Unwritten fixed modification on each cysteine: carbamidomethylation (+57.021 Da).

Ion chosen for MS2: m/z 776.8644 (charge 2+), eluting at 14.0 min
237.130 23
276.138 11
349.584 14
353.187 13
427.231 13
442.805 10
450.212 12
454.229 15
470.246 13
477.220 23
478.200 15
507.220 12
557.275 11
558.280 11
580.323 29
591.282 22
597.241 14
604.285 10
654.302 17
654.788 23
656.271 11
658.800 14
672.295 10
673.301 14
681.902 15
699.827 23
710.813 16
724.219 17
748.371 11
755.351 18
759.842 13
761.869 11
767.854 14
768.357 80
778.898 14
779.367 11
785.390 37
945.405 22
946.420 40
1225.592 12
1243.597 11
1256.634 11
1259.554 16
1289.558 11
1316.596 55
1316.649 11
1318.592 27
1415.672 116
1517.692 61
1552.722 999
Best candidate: HVGSNLCLDSHSAR (near certain)
Modifications: only the fixed ones
Elemental formula: C62H101N23O22S
Error: -4.5 ppm
Matched intensity: 73%
Backbone bonds with an ion: 8 of 13
Residues whose order the peaks leave open: G3-L6, H11-S12, A13-R14
Peak identities:
y4: 470.25
y5: 557.28
y6: 672.30
y7: 785.39
y8: 945.41
y12: 1316.60
y12++: 658.80
y13: 1415.67
b7: 768.36
b12++: 654.30
y13-NH3++: 699.83
b5-H2O: 477.22
b5-NH3: 478.20
b6-NH3: 591.28
b12-H2O: 1289.56
prec-H2O++: 767.85
prec: 1552.72

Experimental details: The proteins had been digested by trypsin. Spectrometer: timsTOF Pro.